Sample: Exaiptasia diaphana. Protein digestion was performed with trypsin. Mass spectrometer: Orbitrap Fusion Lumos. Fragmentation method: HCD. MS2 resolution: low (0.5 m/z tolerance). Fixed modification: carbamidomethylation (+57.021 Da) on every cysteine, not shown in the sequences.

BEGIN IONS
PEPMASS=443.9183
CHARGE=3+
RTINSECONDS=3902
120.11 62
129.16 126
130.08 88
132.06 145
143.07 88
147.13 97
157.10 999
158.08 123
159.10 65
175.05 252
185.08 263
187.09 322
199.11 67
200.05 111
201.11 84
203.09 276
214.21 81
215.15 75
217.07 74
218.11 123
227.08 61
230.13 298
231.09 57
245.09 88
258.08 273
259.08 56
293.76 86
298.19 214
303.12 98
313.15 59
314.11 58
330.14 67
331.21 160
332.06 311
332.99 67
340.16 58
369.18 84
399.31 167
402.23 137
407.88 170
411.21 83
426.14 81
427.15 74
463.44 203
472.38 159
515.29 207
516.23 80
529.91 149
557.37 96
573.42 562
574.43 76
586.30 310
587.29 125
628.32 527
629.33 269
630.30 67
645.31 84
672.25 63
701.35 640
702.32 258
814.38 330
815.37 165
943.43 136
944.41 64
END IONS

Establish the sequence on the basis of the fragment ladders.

In neutral form, the 3+ precursor at m/z 443.9183 has a mass of 1328.733 Da.

y ladder from the C-terminus, baseline water + proton = 19.018:
y1 175.05: +156.03 = R
y2 303.12: +128.07 = K/Q
y3 402.23: +99.11 = V
y4 515.29: +113.06 = L/I
y5 586.30: +71.01 = A
y6 701.35: +115.05 = D
y7 814.38: +113.03 = L/I
y8 943.43: +129.05 = E
The whole peptide (MH+) lies 386.31 above the last y ion, matching a stretch that the mass alone does not identify

From these steps alone: {386.31}ELDALV(K/Q)R. L stands for leucine or isoleucine, which have the same mass.

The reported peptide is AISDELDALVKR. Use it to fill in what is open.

AISD accounts for the 386.31 gap (calc. 386.180).
Total: 1328.730 Da calculated, 1328.733 Da from the precursor.

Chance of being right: 0.99
Fragment assignments:
- a2, 157.10
- y6, 701.35
- y10^2, 573.42
- y7, 814.38
- y5, 586.30
- y4^2, 258.08
- b2, 185.08
- y6 M+1, 702.32
- y1, 175.05
- y4, 515.29
- y7^2, 407.88
- y8^2, 472.38
- y9^2, 529.91
- y3, 402.23
- y8, 943.43
- y5 M+1, 587.29
- y2, 303.12
- y5^2, 293.76
- b4-H2O, 369.18
- y8 M+1, 944.41